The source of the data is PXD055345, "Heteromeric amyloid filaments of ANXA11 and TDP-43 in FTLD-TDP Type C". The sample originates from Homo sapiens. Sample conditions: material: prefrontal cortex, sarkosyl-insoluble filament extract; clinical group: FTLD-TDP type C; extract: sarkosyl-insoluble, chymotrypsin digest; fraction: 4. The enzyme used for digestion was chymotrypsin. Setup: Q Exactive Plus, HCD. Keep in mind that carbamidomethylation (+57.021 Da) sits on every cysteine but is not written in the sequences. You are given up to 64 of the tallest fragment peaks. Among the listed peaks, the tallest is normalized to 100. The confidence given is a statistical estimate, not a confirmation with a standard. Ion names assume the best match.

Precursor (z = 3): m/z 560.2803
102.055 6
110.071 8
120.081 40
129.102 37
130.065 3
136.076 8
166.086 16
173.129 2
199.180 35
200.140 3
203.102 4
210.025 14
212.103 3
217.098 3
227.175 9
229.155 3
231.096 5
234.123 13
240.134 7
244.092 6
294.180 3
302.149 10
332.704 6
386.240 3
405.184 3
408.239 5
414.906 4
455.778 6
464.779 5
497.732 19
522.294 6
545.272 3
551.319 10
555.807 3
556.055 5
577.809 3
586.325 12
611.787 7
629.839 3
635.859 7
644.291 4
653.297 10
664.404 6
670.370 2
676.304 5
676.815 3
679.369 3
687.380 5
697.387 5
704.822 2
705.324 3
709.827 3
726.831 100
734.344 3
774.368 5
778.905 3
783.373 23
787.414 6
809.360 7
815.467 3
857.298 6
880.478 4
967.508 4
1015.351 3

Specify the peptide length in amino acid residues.
Length: 13 residues.

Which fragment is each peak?
102.055 [immonium E] | 120.081 [immonium F] | 166.086 [y1] | 199.180 [a2] | 203.102 [int TE-CO] | 227.175 [b2] | 231.096 [int TE] | 497.732 [y7²⁺] | 611.787 [y9²⁺] | 676.304 [y10²⁺] | 726.831 [y11²⁺] | 774.368 [y12-H2O²⁺] | 783.373 [y12²⁺]

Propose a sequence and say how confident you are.
IITELDEREREEF, very high, 99%
Probably mixed in: ISRSKDKLDQVSSEIKEKF, charge 4, m/z 560.06; its peaks: 294.180 [y2] | 551.319 [y4] | 664.404 [y5] | 687.380 [b6] | 815.467 [b7] | 880.478 [y7] | 967.508 [y8]